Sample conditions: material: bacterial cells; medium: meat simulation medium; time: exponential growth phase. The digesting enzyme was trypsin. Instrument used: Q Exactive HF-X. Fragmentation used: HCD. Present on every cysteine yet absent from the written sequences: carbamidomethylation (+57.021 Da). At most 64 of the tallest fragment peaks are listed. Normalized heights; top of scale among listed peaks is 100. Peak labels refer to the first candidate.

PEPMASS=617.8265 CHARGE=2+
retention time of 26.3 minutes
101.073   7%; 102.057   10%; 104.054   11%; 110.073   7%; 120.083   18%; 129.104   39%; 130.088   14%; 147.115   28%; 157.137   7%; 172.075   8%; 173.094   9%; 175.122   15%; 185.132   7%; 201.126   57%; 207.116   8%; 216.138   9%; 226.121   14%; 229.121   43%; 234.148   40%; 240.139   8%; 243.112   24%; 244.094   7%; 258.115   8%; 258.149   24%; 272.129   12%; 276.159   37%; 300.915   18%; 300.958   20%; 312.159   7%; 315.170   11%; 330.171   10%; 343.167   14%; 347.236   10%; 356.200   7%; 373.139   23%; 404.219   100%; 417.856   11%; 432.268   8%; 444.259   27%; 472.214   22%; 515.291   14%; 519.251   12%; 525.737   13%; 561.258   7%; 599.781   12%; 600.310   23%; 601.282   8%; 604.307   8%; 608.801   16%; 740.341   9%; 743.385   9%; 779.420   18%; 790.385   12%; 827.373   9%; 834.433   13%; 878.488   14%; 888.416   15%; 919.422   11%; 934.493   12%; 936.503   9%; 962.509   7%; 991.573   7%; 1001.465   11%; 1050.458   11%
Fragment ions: 147.115 (y1), 234.148 (y2), 347.236 (y3), 834.433 (y8), 888.416 (b9), 129.104 (y1-18), 130.088 (y1-17), 216.138 (y2-18)
Ranking:
* TGNKDDGSIISK	strong
Mods: none
Calculated mass: 1233.6201 Da
Matched intensity: 16%
Backbone bonds with an ion: 4 of 11
From protein: Helix-turn-helix domain-containing protein (RAK27_06490, A0AAW9JXR2)